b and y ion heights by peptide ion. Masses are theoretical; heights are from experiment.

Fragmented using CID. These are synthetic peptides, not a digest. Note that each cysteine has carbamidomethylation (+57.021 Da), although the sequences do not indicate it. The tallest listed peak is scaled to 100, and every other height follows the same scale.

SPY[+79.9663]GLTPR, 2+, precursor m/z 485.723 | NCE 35
442.207/100 [y7++];
272.172/38 [y2+];
786.355/35 [y6+];
373.219/31 [y3+];
543.325/27 [y5+];
598.227/15 [b5+];
699.275/10 [b6+];
185.092/6 [b2+];
175.119/5 [y1+];
428.122/4 [b3+];
883.407/4 [y7+];
393.681/3 [y6++];
796.328/2 [b7+]

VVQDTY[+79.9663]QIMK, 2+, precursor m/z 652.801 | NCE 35
553.733/100 [y8++];
978.400/42 [y7+];
603.267/15 [y9++];
762.326/13 [y5+];
863.373/13 [y6+];
327.203/11 [b3+];
1106.459/10 [y8+];
1158.490/10 [b9+];
519.296/9 [y4+];
278.153/6 [y2+];
543.277/6 [b5+];
1027.450/6 [b8+];
391.237/5 [y3+];
432.190/4 [y6++];
442.230/4 [b4+];
199.144/3 [b2+];
786.307/3 [b6+];
914.366/2 [b7+]

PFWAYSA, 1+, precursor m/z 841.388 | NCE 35
665.308/100 [b5+];
502.245/59 [b4+];
752.340/59 [b6+];
431.208/21 [b3+];
597.267/12 [y5+];
245.128/1 [b2+];
744.335/1 [y6+]

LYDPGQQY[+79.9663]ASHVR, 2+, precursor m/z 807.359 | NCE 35
611.772/100 [y10++];
669.285/14 [y11++];
563.245/6 [y9++];
720.303/6 [b12++];
498.278/3 [y4+];
750.817/3 [y12++];
1222.536/3 [y10+];
546.256/2 [b5+];
569.315/2 [y5+];
670.769/2 [b11++];
674.314/2 [b6+];
1045.403/2 [b8+];
1116.440/2 [b9+];
392.182/1 [b3+];
411.246/1 [y3+];
812.345/1 [y6+];
940.404/1 [y7+];
1125.484/1 [y9+];
1439.599/1 [b12+]

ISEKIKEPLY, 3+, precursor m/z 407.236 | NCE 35
510.292/100 [y8++];
519.813/26 [b9++];
182.081/12 [y1+];
553.808/12 [y9++];
392.218/4 [y3+];
201.123/3 [b2+];
325.181/2 [y5++];
925.535/2 [b8+];
463.271/1 [b8++]

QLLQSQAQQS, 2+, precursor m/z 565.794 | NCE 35
483.293/100 [b4+];
698.383/93 [b6+];
897.479/87 [b8+];
648.295/73 [y6+];
433.204/60 [y4+];
769.420/47 [b7+];
234.108/40 [y2+];
355.234/27 [b3+];
362.167/20 [y3+];
776.353/20 [y7+];
242.150/13 [b2+]